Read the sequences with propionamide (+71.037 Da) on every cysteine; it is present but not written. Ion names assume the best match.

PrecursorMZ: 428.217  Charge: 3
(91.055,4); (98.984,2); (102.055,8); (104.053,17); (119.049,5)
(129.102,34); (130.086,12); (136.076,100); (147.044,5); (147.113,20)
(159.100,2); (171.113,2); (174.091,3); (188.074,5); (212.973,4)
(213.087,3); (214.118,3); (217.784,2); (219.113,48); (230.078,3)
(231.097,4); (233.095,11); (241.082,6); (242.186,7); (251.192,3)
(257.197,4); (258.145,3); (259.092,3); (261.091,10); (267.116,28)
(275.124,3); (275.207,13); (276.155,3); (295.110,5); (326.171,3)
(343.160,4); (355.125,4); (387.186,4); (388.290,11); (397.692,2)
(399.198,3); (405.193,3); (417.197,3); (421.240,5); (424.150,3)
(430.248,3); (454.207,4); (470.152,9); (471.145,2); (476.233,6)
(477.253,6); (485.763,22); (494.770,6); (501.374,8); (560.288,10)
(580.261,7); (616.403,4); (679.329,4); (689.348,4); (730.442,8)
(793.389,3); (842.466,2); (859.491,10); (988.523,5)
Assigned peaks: 147.113 y1 +K, 275.207 y2 +K, 388.290 y3 +L, 501.374 y4 +L, 251.192 y4^2, 616.403 y5 +D, 730.442 y6 +N, 859.491 y7 +E, 430.248 y7^2, 988.523 y8 +E, 494.770 y8^2, 560.288 y9^2 +M, 295.110 b2 +YM, 424.150 b3 +E, 129.102 y1-18, 130.086 y1-17, 257.197 y2-18, 842.466 y7-17, 421.240 y7-18^2, 485.763 y8-18^2, 267.116 a2, 230.078 internal ND, 231.097 internal EE-28, 233.095 internal ME-28, 241.082 internal EE-18, 242.186 internal LK, 259.092 internal EE, 261.091 internal ME, 343.160 internal NDL, 102.055 immonium E, 104.053 immonium M, 136.076 immonium Y
Rank 1: YMEENDLLKK (99%)
Formula: C56H91N13O19S | Theoretical neutral mass: 1281.6275 Da | Matched intensity: 70% | Neutral mass: 1281.629 Da
Another precursor seems to contribute: HHAAYVNNLNVAEEK, 4+, precursor 427.97. Ions: 275.124 b2, 276.155 y2, 417.197 b4, 476.233 y4, 580.261 b5, 679.329 b6, 689.348 y6

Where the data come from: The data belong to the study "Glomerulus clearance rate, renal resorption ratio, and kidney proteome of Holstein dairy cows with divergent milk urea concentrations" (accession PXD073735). Taxonomy: Bos taurus. Conditions of this sample: strain: German Holstein; material: kidney cortex and medulla; medium: total mixed ration, 15% crude protein. The proteins were cleaved with trypsin. MS instrument: Q Exactive HF.